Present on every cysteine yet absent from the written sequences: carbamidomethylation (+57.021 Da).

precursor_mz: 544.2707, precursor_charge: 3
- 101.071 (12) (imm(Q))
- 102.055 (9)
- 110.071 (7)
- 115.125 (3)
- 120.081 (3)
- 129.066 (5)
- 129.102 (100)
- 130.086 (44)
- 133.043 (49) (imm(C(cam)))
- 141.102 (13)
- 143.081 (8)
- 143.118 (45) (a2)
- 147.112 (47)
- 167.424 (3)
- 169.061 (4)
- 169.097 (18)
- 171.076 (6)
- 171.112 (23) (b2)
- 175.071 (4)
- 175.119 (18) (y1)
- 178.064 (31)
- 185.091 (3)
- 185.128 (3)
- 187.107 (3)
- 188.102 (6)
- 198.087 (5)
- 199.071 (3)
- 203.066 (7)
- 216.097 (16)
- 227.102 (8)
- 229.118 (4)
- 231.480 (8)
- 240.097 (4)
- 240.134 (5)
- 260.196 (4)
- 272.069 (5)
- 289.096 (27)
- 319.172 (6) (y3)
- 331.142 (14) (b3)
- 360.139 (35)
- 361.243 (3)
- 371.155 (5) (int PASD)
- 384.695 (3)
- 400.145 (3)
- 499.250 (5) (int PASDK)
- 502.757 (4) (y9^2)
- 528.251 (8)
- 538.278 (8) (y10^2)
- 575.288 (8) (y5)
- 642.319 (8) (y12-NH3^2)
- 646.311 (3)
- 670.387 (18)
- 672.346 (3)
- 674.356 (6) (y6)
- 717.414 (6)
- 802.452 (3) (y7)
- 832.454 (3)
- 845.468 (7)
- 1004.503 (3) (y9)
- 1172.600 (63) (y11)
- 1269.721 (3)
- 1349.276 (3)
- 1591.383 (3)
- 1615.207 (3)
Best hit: GLCQPASDKVQQGSR, 99%
Mods: only the fixed ones
Elemental formula: C65H111N23O24S
Monoisotopic mass: 1629.7893 Da
Mass error: +0.6 ppm
Cleavages seen: 10 of 14
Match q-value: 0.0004
Source protein: 2-(3-amino-3-carboxypropyl)histidine synthase subunit 1 (Dph1, Q5NCQ5)
Organism: Mus musculus
Residues the ladder does not order: G1-L2, S7-D8, G13-S14

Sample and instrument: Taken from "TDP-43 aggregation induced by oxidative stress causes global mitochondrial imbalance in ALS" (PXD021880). The sample analysed here came from Mus musculus. Proteolysis: trypsin. Instrument: Q Exactive HF. Fragment peaks have been charge-reduced to 1+ wherever their charge could be determined.